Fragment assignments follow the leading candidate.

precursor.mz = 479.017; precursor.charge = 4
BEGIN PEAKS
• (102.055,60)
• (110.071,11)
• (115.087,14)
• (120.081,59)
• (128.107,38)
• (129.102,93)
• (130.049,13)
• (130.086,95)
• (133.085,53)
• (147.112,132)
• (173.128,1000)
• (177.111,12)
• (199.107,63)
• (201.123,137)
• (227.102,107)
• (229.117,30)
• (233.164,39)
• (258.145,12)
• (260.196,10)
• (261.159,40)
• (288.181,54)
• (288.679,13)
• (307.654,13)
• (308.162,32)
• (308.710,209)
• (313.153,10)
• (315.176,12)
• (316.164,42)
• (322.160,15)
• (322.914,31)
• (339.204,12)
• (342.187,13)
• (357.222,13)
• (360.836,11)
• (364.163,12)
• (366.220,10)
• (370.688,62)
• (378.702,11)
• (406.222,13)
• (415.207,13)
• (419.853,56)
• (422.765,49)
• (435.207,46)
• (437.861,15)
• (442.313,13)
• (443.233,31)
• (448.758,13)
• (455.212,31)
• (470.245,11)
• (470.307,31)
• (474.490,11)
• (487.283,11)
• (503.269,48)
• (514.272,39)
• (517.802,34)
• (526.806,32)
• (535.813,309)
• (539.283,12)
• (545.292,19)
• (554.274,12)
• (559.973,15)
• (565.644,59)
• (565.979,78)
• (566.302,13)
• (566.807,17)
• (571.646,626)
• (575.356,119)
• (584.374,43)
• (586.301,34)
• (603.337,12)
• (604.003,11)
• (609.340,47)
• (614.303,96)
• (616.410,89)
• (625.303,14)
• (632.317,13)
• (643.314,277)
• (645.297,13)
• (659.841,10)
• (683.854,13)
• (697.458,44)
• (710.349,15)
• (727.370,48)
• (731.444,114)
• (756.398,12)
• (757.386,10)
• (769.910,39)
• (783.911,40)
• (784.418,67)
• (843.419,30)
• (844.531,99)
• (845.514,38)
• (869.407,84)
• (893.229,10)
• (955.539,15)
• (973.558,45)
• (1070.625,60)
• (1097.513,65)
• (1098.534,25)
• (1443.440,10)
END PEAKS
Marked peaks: 102.055 imm E | 129.102 y1-18 | 130.086 y1-17 | 147.112 y1 | 173.128 a2 | 199.107 internal-EP-28 | 201.123 b2 | 227.102 internal-EP | 229.117 internal-LD | 258.145 b3 | 260.196 y2 | 308.710 y5^2 | 315.176 internal-GTR | 357.222 y6-18^2 | 366.220 y6^2 | 422.765 y7^2 | 443.233 internal-GTRQ | 455.212 internal-PELD | 470.307 internal-LRSI | 487.283 y8^2 | 526.806 y9-18^2 | 535.813 y9^2 | 571.646 y15^3 | 609.340 y16^3 | 616.410 y5 | 731.444 y6 | 783.911 b14^2 | 784.418 b14^2 isotope | 843.419 b8 | 844.531 y7 | 973.558 y8 | 1070.625 y9
Match: SLGTRQAEPELDLRSIK
Conf.: 0.99
Mods: none
Chemical formula: C81H141N25O28
Monoisotopic mass: 1912.0378 Da
Explained intensity: 62%
Bond coverage: 11 of 16
Protein: Calpastatin (CAST, P20810)
Organism: Homo sapiens
Neutral mass: 1912.039 Da
Residues whose order the peaks leave open: T4-E8, L13-R14

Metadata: The sample is from Homo sapiens. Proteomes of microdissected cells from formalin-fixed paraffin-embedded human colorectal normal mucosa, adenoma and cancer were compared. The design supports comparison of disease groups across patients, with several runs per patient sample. Recorded for this sample: material: colorectal tissue, microdissected cells (FFPE); clinical group: normal mucosa. Tandem mass spectra were obtained by HCD.